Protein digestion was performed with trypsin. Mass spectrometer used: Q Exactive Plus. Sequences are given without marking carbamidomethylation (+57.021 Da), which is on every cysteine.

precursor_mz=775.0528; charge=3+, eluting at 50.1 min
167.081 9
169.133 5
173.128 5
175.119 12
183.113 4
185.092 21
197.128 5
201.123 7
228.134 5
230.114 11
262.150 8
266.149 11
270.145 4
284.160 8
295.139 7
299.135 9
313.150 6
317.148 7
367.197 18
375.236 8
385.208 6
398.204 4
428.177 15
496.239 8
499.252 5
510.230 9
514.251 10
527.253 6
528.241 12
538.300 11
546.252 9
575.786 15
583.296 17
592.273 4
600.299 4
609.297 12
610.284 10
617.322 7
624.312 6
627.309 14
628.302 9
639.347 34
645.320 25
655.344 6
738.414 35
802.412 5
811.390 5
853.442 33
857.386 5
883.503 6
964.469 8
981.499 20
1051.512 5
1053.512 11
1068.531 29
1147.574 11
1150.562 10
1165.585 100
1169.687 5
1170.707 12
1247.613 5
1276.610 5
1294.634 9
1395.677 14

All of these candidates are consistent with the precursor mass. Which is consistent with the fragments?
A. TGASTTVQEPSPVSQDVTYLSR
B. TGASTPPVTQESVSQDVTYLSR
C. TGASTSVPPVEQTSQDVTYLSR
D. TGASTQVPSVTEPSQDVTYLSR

D, peptide TGASTQVPSVTEPSQDVTYLSR. Match counts for b and y ions: 11 for A, 11 for B, 11 for C and 17 for D.

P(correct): 99%
Assigned peaks: 175.119 is y1 | 262.150 is y2 | 375.236 is y3 | 538.300 is y4 | 639.347 is y5 | 738.414 is y6 | 853.442 is y7 | 981.499 is y8 | 1068.531 is y9 | 1165.585 is y10 | 583.296 is y10++ | 1294.634 is y11 | 1395.677 is y12 | 230.114 is b3 | 317.148 is b4 | 546.252 is b6 | 645.320 is b7 | 964.469 is y8-NH3 | 1051.512 is y9-NH3 | 1147.574 is y10-H2O | 1276.610 is y11-H2O | 299.135 is b4-H2O | 528.241 is b6-H2O | 627.309 is b7-H2O | 811.390 is b9-H2O | 617.322 is a7 | 167.081 is int PS-H2O | 169.133 is int VP-CO | 173.128 is int VT-CO | 183.113 is int VT-H2O | 185.092 is int PS | 197.128 is int VP | 201.123 is int VT | 228.134 is int QV | 266.149 is int VPS-H2O | 284.160 is int VPS | 295.139 is int PSQ-H2O | 313.150 is int PSQ | 385.208 is int PSVT | 428.177 is int PSQD | 514.251 is int PSVTE